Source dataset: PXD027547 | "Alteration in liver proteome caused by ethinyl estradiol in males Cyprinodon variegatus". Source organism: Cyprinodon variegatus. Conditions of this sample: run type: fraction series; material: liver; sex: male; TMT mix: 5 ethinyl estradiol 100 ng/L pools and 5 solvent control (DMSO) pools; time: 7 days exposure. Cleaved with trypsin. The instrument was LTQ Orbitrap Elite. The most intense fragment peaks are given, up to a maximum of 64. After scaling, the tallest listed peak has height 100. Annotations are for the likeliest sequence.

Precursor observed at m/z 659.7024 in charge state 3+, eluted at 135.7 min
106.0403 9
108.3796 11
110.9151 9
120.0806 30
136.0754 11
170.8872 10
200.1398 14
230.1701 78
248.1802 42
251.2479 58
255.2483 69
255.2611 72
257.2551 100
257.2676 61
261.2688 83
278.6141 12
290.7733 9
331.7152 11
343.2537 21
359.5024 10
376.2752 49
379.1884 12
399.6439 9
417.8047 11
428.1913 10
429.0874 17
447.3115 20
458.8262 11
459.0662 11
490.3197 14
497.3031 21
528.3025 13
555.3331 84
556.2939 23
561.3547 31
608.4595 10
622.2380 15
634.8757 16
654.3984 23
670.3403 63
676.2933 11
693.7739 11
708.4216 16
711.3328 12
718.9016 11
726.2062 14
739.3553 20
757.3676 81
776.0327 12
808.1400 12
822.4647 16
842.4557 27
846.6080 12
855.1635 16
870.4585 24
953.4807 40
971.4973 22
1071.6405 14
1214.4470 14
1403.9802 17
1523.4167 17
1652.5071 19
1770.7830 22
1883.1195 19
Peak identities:
- imm F, 120.0806
- imm Y, 136.0754
- intact tag, 230.1701
- y(1), 376.2752
- y(2), 447.3115
- a(2), 528.3025
- b(2), 556.2939
- y(3), 561.3547
- b(3), 670.3403
- y(4), 708.4216
- b(4)-H2O, 739.3553
- b(4), 757.3676
- y(5), 822.4647
- a(5), 842.4557
- b(5), 870.4585
- b(6)-H2O, 953.4807
- b(6), 971.4973
Potential peptides:
* (+229.16)-YYNSITAINFNAK(+229.16): very high, 99%
Molecular formula: C86[13C]8H143N19[15N]2O25 | Explained intensity: 34% | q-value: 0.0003 | Precursor neutral mass: 1976.085 Da | Stretches of unproven order: Y1-Y2, A7-I8